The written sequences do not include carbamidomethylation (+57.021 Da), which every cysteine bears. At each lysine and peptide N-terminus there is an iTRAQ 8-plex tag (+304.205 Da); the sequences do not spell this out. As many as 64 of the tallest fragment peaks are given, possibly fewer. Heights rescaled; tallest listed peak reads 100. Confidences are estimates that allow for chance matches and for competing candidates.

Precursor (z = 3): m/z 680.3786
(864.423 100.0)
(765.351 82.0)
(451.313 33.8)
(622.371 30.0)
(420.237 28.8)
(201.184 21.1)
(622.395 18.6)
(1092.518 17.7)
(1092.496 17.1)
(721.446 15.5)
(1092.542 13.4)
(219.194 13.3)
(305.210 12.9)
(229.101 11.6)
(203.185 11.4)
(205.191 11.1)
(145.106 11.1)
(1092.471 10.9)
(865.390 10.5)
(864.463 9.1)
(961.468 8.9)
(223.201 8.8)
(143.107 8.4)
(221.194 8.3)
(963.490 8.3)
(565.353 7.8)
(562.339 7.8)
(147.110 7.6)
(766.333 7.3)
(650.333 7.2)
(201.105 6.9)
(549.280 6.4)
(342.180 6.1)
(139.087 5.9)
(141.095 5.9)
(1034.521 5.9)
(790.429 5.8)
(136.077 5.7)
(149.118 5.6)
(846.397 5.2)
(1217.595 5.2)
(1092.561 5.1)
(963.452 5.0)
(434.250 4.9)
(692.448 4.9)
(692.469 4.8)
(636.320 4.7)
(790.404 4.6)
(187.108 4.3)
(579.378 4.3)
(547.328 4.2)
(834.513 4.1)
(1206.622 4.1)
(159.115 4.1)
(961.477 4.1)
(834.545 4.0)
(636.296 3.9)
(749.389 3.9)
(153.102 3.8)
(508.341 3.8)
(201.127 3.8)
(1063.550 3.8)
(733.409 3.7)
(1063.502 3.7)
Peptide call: DTEDVPMILVGNK (almost certain)
Mods: only the fixed ones
Molecular formula: C75[13C]14H151N21[15N]2O28S
Calculated monoisotopic mass: 2038.1230 Da
Error: -4.4 ppm
Share of listed intensity explained: 52%
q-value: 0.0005
Protein match: small monomeric GTPase (RAP1A, A0ABI8A4B4)
Position in protein: 105-117
Order taken from the database: T2-E3
Labelled peaks:
- 864.42: b5
- 765.35: b4
- 451.31: y1
- 622.37: y3
- 420.24: b1
- 1092.52: b7
- 721.45: y4
- 305.21: cleaved tag
- 229.10: internal PM
- 565.35: y2
- 650.33: b3
- 201.11: internal PM-CO
- 342.18: internal PMI
- 846.40: b5-H2O
- 961.48: b6
- 834.55: y5

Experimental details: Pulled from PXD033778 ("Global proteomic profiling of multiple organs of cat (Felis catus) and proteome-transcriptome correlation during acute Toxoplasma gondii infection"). In terms of species, the sample is from Felis catus. Conditions of this sample: time: 7 days post-infection. The sample was digested using trypsin. MS used: TripleTOF 5600.